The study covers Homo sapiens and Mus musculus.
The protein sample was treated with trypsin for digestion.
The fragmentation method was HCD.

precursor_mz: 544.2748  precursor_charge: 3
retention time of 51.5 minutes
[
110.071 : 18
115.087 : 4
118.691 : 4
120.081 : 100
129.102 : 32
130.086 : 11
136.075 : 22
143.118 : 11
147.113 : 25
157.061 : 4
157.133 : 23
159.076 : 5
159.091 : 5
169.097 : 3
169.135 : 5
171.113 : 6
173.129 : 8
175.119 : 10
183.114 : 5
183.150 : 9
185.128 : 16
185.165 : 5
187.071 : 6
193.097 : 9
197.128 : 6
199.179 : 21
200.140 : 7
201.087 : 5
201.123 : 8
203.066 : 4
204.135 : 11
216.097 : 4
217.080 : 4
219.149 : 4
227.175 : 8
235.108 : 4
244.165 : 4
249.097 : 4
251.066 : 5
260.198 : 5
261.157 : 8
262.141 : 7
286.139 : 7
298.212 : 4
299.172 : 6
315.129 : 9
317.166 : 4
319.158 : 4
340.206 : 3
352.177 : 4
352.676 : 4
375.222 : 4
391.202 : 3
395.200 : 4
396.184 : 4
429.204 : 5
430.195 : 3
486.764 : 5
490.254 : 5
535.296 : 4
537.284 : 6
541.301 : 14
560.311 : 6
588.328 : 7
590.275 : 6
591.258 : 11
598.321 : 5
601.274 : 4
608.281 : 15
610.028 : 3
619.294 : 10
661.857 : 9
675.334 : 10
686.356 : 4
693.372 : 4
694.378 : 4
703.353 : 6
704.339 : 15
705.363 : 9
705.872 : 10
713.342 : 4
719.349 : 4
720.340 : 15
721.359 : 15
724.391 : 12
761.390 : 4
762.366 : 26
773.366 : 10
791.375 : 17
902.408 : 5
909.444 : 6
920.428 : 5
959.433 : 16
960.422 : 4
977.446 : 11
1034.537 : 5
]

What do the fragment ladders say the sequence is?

Precursor m/z 544.2748 at 3+ works out to 1629.803 Da neutral mass.

y fragments, read from the C-terminus, starting with one water and one proton (19.018):
y1 147.113: +128.095 = K
y2 262.141: +115.028 = D
y3 375.222: +113.081 = L/I
y4 490.254: +115.032 = D
y5 619.294: +129.040 = E
y6 720.340: +101.046 = T
y7 791.375: +71.035 = A
y8 920.428: +129.053 = E
y9 977.446: +57.018 = G
The gap from the last y ion to the whole peptide (MH+) is 653.36, which corresponds to a gap of unknown composition

Starting from a proton (1.007), the b series reads from the N-terminus:
b2 227.175: +226.168 = tentatively L/I + L/I
b3 298.212: +71.037 = A
b5 541.301: +243.089 = a gap that may be D + Q, or E + N, or G + W (this step gives no order)

From b 541.301, y 977.446 and the neutral mass: 113.07 = L/I

Sequence with mass gaps: (226.168 Da)A(243.089 Da)LGEATEDLDK. Each L may be isoleucine.

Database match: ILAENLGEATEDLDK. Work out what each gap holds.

226.168: IL, 226.168 by calculation
243.089: EN, 243.086 by calculation
The peptide's calculated mass is 1629.810 Da.

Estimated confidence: 0.99
Annotated peaks:
* 147.11 = y1
* 262.14 = y2
* 375.22 = y3
* 490.25 = y4
* 619.29 = y5
* 720.34 = y6
* 791.38 = y7
* 920.43 = y8
* 977.45 = y9
* 227.18 = b2
* 298.21 = b3
* 541.30 = b5
* 129.10 = y1-H2O
* 130.09 = y1-NH3
* 601.27 = y5-H2O
* 773.37 = y7-H2O
* 902.41 = y8-H2O
* 959.43 = y9-H2O
* 960.42 = y9-NH3
* 694.38 = b7-NH3
* 199.18 = a2
* 315.13 = int(AEN)